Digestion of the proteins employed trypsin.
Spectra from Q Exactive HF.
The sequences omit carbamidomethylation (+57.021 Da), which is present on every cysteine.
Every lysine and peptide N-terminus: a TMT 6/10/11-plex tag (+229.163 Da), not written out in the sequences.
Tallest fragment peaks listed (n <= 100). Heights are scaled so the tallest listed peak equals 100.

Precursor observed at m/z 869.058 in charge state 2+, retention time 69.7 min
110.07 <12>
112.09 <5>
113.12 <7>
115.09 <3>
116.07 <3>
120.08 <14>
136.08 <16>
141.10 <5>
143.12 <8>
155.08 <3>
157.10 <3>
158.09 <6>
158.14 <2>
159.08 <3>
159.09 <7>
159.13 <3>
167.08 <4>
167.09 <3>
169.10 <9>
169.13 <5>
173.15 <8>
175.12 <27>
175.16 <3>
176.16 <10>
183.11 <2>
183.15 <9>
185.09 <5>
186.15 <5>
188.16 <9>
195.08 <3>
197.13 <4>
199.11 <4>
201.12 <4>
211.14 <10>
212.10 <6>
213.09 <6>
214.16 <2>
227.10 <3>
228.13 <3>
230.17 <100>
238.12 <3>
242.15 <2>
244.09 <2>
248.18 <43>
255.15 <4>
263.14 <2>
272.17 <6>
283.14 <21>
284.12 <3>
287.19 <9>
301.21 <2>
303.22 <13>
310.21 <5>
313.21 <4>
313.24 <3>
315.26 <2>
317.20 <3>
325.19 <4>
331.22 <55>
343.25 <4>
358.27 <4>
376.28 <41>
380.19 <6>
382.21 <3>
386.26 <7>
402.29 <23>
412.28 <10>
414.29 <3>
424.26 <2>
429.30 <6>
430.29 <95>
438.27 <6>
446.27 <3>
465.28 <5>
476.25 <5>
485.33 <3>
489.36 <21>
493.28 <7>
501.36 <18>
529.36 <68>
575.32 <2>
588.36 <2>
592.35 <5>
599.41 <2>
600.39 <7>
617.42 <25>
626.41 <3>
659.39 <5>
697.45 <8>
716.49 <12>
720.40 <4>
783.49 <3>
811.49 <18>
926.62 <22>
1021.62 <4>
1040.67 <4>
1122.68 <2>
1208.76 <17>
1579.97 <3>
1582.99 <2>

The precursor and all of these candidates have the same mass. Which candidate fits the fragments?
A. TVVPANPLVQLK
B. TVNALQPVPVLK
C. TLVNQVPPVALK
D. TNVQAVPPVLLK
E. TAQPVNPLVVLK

Answer A: TVVPANPLVQLK.

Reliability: secure
Marked peaks:
ion	m/z
int PA-CO	141.10
int PA	169.10
int VP-CO	169.13
int PL-CO	183.15
int VP	197.13
int PL	211.14
int NP	212.10
int QL-CO	214.16
int VQ	228.13
tag ion	230.17
int QL	242.15
int PAN	283.14
a(1)+	303.22
int PLV	310.21
int NPL	325.19
b(1)+	331.22
y(1)-H2O+	358.27
y(1)+	376.28
int PANP	380.19
int VPAN	382.21
a(2)+	402.29
b(2)-H2O+	412.28
int NPLV	424.26
b(2)+	430.29
int PLVQ	438.27
y(2)+	489.36
int PANPL	493.28
a(3)+	501.36
b(3)+	529.36
int PANPLV	592.35
y(3)-H2O+	599.41
y(3)-NH3+	600.39
y(3)+	617.42
b(4)+	626.41
b(5)+	697.45
y(4)+	716.49
a(6)+	783.49
b(6)+	811.49
y(6)+	926.62
b(8)+	1021.62
y(7)+	1040.67
y(9)+	1208.76